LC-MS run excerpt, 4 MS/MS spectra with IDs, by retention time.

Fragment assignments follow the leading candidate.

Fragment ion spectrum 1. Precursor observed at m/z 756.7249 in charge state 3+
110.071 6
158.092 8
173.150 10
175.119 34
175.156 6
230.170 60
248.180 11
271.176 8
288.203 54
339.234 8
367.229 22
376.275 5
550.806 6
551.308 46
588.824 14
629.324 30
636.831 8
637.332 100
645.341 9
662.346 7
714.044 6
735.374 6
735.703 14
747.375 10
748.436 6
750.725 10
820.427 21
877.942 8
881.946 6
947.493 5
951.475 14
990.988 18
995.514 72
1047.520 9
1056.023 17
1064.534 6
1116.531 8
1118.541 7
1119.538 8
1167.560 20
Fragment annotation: 110.071: imm(H), 158.092: y1-NH3, 175.119: y1, 230.170: intact tag, 271.176: y2-NH3, 288.203: y2, 339.234: a1, 367.229: b1, 551.308: b5^2+, 629.324: b3, 637.332: b7^2+, 645.341: internal-DK[TMT6plex]DG, 662.346: y6, 747.375: b9^2+, 750.725: precursor-H2O^3+, 820.427: y13^2+, 877.942: y14^2+, 881.946: b12-H2O^2+, 951.475: y15^2+, 990.988: b14^2+, 995.514: y9, 1167.560: y11
Best candidate: [TMT6plex]-HFDK[TMT6plex]DGN[Deamidated]GYISSAELR
Estimated confidence: 99%
Modified residues: a TMT 6/10/11-plex tag on the N-terminus, a TMT 6/10/11-plex tag on K4 and deamidation on N7
Bond coverage: 9 of 15

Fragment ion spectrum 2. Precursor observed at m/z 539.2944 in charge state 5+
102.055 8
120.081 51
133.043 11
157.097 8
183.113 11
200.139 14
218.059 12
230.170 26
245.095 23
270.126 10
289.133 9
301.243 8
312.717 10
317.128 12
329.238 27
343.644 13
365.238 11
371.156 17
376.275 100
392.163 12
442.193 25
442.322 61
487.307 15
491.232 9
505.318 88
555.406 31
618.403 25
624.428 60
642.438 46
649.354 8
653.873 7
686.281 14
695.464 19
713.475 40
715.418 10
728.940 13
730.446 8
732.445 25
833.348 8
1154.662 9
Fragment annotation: 102.055: imm(E), 120.081: imm(F), 133.043: imm(C(cam)), 157.097: internal-GV, 218.059: internal-C[Carbamidomethyl]G, 230.170: intact tag, 245.095: internal-PM[Oxidation], 301.243: a1, 317.128: internal-VC[Carbamidomethyl]G, 329.238: b1, 371.156: internal-PSAD, 376.275: y1, 392.163: internal-PM[Oxidation]F, 442.193: internal-PSADA, 442.322: b2, 487.307: y2-H2O, 491.232: internal-PM[Oxidation]FV, 505.318: y2, 555.406: b3, 618.403: y3, 624.428: b4-H2O, 642.438: b4, 695.464: b5-H2O, 713.475: b5, 715.418: y4-NH3, 732.445: y4, 1154.662: b10
Best candidate: [TMT6plex]-VIISAPSADAPM[Oxidation]FVC[Carbamidomethyl]GVNLEK[TMT6plex]
Estimated confidence: 98%
Modified residues: a TMT 6/10/11-plex tag on the N-terminus, oxidation on M12, carbamidomethylation on C15 and a TMT 6/10/11-plex tag on K21
Bond coverage: 10 of 20

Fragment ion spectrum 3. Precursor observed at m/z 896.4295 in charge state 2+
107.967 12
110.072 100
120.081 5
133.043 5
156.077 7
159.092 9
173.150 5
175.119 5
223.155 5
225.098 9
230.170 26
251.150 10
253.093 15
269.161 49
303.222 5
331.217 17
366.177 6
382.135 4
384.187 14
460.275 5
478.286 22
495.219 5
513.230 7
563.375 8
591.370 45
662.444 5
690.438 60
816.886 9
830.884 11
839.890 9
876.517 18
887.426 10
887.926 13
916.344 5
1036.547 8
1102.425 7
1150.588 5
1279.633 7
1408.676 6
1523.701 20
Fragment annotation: 110.072: imm(H), 120.081: imm(F), 133.043: imm(C(cam)), 159.092: imm(W), 225.098: internal-DH-CO, 230.170: intact tag, 251.150: y2-H2O, 253.093: internal-DH, 269.161: y2, 303.222: a1, 331.217: b1, 366.177: y3-H2O, 382.135: internal-EDH, 384.187: y3, 460.275: b2-H2O, 478.286: b2, 495.219: y4-H2O, 513.230: y4, 563.375: a3, 591.370: b3, 662.444: a4, 690.438: b4, 830.884: b11^2+, 876.517: b5, 887.426: precursor-H2O^2+, 887.926: precursor-NH3^2+, 916.344: y7, 1036.547: b6, 1102.425: y8, 1150.588: b7, 1279.633: b8, 1408.676: b9, 1523.701: b10
Best candidate: [TMT6plex]-TFLVWC[Carbamidomethyl]NEEDHL
Estimated confidence: 99%
Modified residues: a TMT 6/10/11-plex tag on the N-terminus and carbamidomethylation on C6
Bond coverage: 11 of 11

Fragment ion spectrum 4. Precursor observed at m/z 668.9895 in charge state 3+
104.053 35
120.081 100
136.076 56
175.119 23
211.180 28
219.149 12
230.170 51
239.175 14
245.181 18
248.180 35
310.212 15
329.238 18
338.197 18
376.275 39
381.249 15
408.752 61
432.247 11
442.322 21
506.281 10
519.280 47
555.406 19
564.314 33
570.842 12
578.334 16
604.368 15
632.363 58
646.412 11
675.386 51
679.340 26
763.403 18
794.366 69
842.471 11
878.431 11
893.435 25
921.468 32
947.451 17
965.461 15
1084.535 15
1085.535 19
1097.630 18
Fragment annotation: 104.053: imm(M), 120.081: imm(F), 175.119: y1, 230.170: intact tag, 432.247: b2, 519.280: b3, 564.314: y4, 604.368: a4, 632.363: b4, 679.340: y5, 763.403: b5, 794.366: y6, 878.431: b6, 893.435: y7, 947.451: b7-H2O, 965.461: b7
Best candidate: [TMT6plex]-AMSIMN[Deamidated]SFVN[Deamidated]DIFER
Estimated confidence: 99%
Modified residues: a TMT 6/10/11-plex tag on the N-terminus, deamidation on N6 and deamidation on N10
Bond coverage: 11 of 14

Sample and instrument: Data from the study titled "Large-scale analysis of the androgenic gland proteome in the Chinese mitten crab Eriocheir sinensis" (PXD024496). Sample: Eriocheir sinensis. Sample conditions: material: androgenic gland. For digestion, trypsin was used. Instrument: Q Exactive HF (fragmentation by HCD).